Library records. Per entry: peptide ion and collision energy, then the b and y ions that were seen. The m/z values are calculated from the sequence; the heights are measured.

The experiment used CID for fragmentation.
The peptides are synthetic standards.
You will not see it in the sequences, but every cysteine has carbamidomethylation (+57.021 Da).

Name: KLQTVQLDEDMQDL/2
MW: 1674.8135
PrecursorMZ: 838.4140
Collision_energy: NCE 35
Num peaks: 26
247.129 20 y2
370.245 70 b3
375.187 130 y3
471.293 50 b4
506.228 60 y4
570.361 669 b5
585.804 20 b10(2+)
621.255 70 y5
651.324 90 b11(2+)
698.420 270 b6
715.353 410 b12(2+)
750.297 100 y6
772.867 999 b13(2+)
811.504 549 b7
865.324 150 y7
926.531 210 b8
978.408 210 y8
1055.573 210 b9
1106.467 539 y9
1170.600 160 b10
1205.535 40 y10
1301.641 210 b11
1306.583 60 y11
1429.699 60 b12
1434.642 30 y12
1547.726 10 y13

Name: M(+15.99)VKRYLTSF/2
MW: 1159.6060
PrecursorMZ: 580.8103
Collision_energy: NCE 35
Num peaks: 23
166.086 40 y1
247.111 100 b2
253.118 340 y2
266.157 40 b4(2+)
347.689 10 b5(2+)
354.166 130 y3
375.206 40 b3
393.711 20 y6(2+)
404.231 180 b6(2+)
454.755 410 b7(2+)
457.758 539 y7(2+)
467.250 230 y4
498.271 420 b8(2+)
507.293 999 y8(2+)
531.307 460 b4
630.313 90 y5
694.370 110 b5
786.414 400 y6
807.455 629 b6
908.502 110 b7
914.509 440 y7
995.534 30 b8
1013.578 50 y8

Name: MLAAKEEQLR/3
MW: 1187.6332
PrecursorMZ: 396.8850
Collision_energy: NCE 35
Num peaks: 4
245.132 90 b2
437.243 40 y7(2+)
472.762 999 y8(2+)
529.304 220 y9(2+)

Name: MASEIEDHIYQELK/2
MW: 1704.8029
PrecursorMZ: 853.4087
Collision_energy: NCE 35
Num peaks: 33
260.197 110 y2
290.117 30 b3
389.239 80 y3
419.159 90 b4
513.732 20 b9(2+)
517.298 110 y4
523.269 10 y8(2+)
532.244 100 b5
587.791 30 y9(2+)
644.333 210 y10(2+)
659.293 70 b11(2+)
661.286 70 b6
680.361 749 y5
708.854 130 y11(2+)
723.814 250 b12(2+)
752.370 919 y12(2+)
776.313 160 b7
780.356 30 b13(2+)
787.888 300 y13(2+)
793.445 400 y6
913.372 290 b8
930.504 709 y7
1026.456 629 b9
1045.531 589 y8
1174.574 999 y9
1189.519 460 b10
1287.658 430 y10
1317.578 250 b11
1416.701 50 y11
1446.621 559 b12
1503.733 90 y12
1559.705 390 b13
1574.770 20 y13

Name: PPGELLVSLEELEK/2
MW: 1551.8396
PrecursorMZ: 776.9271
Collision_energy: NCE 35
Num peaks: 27
252.134 40 b3
276.155 80 y2
381.177 230 b4
389.239 170 y3
494.261 200 b5
518.282 260 y4
586.842 20 y10(2+)
607.345 290 b6
647.325 160 y5
651.364 10 y11(2+)
679.874 20 y12(2+)
706.413 689 b7
728.401 509 y13(2+)
760.409 190 y6
793.445 130 b8
847.441 999 y7
906.529 190 b9
946.509 799 y8
1035.572 430 b10
1059.593 539 y9
1164.615 689 b11
1172.677 300 y10
1277.699 190 b12
1301.720 50 y11
1358.741 220 y12
1406.741 310 b13
1455.794 190 y13

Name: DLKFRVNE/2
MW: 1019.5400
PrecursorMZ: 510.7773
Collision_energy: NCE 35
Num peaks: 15
229.118 20 b2
262.103 20 y2
332.674 10 y5(2+)
357.213 20 b3
380.229 60 b6(2+)
396.722 549 y6(2+)
437.251 70 b7(2+)
453.264 999 y7(2+)
504.282 10 b4
517.273 90 y4
660.383 20 b5
664.341 609 y5
759.451 40 b6
792.436 130 y6
873.494 10 b7

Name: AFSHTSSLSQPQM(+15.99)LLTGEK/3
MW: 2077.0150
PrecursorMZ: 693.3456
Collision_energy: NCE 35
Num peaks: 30
333.177 70 y3
416.203 50 b8(2+)
434.225 130 y4
459.719 70 b9(2+)
468.247 40 y8(2+)
516.773 999 y9(2+)
523.749 270 b10(2+)
547.309 50 y5
572.275 110 b11(2+)
580.803 160 y10(2+)
624.319 70 y11(2+)
631.283 20 b6
636.304 50 b12(2+)
660.393 60 y6
709.822 30 b13(2+)
718.315 20 b7
766.364 70 b14(2+)
767.893 20 y14(2+)
807.428 80 y7
822.906 180 b15(2+)
831.400 140 b8
873.430 120 b16(2+)
901.941 40 b17(2+)
918.432 120 b9
930.462 20 y17(2+)
935.487 30 y8
966.462 250 b18(2+)
1032.539 709 y9
1046.490 400 b10
1143.543 10 b11

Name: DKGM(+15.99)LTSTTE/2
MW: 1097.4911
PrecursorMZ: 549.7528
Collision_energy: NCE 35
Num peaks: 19
244.129 50 b2
249.108 380 y2
301.151 20 b3
350.156 110 y3
375.179 30 b7(2+)
425.702 30 b8(2+)
437.188 490 y4
448.186 320 b4
476.226 440 b9(2+)
492.239 839 y9(2+)
538.235 599 y5
561.270 659 b5
651.320 270 y6
662.318 999 b6
749.350 260 b7
798.355 30 y7
850.398 529 b8
855.376 230 y8
951.445 659 b9

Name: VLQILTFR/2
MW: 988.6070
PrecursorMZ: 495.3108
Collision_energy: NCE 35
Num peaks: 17
175.119 30 y1
213.160 300 b2
268.663 20 y4(2+)
322.187 300 y2
325.205 10 y5(2+)
341.218 519 b3
389.235 719 y6(2+)
423.235 739 y3
445.777 170 y7(2+)
454.302 340 b4
536.319 729 y4
567.386 390 b5
649.403 849 y5
668.434 170 b6
777.462 999 y6
815.503 20 b7
890.546 30 y7